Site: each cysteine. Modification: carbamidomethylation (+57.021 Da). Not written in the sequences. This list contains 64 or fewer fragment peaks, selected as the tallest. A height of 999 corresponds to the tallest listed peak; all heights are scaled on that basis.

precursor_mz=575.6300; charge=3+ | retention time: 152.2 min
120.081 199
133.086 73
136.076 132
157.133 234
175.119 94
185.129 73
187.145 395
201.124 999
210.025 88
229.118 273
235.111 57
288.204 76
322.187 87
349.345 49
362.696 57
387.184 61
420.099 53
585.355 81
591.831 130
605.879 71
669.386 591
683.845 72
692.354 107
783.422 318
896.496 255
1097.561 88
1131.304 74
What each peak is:
120.08	immonium F
175.12	y1
201.12	a2
229.12	b2
322.19	y2
669.39	y5
692.35	y11^2
783.42	y6
896.50	y7
Sequences that fit:
#1 DILGDEWLNPHLFR (very high)
PTMs: none
Theoretical neutral mass: 1723.8682 Da
Precursor error: -0.0 ppm
Backbone bonds with an ion: 7 of 13
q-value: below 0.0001
Protein: Putative deoxyribose-phosphate aldolase (F09E5.3, Q19264)
Residues: 276-289
Taxon: Caenorhabditis elegans
Measured neutral mass: 1723.868 Da

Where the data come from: Sample origin: Caenorhabditis elegans. About 4000 worms per sample lysed with a TissueLyser II, in-solution tryptic digestion, micro-SPE clean-up, LC-MS/MS on a Q Exactive. Sample conditions: material: whole worms; extract: tryptic digest of worm lysate. Proteolytic enzyme: trypsin. The instrument used was Q Exactive.